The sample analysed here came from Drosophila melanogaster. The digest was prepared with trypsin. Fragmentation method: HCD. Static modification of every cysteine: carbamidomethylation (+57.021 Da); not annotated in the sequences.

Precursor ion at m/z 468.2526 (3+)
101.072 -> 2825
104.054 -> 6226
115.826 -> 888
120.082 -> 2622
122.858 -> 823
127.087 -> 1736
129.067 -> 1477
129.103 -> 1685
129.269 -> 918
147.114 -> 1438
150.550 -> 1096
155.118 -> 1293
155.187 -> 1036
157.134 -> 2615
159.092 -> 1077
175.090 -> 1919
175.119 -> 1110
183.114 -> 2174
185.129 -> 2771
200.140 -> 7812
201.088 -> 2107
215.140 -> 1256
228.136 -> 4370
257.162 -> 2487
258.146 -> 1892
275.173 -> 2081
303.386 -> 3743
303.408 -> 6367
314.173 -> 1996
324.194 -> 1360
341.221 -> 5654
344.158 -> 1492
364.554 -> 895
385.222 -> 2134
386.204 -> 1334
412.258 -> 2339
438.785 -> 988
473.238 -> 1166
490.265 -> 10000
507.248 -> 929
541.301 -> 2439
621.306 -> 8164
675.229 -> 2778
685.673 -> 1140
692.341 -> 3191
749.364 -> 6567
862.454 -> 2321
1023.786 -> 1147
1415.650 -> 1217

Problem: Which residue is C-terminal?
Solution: It is lysine (K).

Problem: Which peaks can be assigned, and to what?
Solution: {"y_1": 147.114, "y_2": 275.173, "y_4": 490.265, "y_5": 621.306, "y_6": 692.341, "y_7": 749.364, "y_8": 862.454, "b_2": 228.136, "b_3": 341.221, "b_4": 412.258, "b_5": 541.301, "y_1-H2O": 129.103, "y_2-H2O": 257.162, "y_2-NH3": 258.146, "y_3-H2O": 385.222, "y_3-NH3": 386.204, "y_4-NH3": 473.238, "b_3-NH3": 324.194, "a_2": 200.140, "internal GA": 129.067, "internal LA-CO": 157.134, "internal LA": 185.129, "internal AE": 201.088, "internal LAE": 314.173, "internal SQQ": 344.158, "immonium Q": 101.072, "immonium M": 104.054}

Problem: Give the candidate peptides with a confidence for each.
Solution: NLLAEIGAMSQQK, 99%

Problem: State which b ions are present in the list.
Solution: b2, b3, b4 and b5.

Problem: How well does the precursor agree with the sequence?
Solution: The deviation from the calculated m/z of 468.2501 is +5.2 ppm.

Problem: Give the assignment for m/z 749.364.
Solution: The ion y_7 accounts for m/z 749.364: the last 7 residues (GAMSQQK), charge 1+.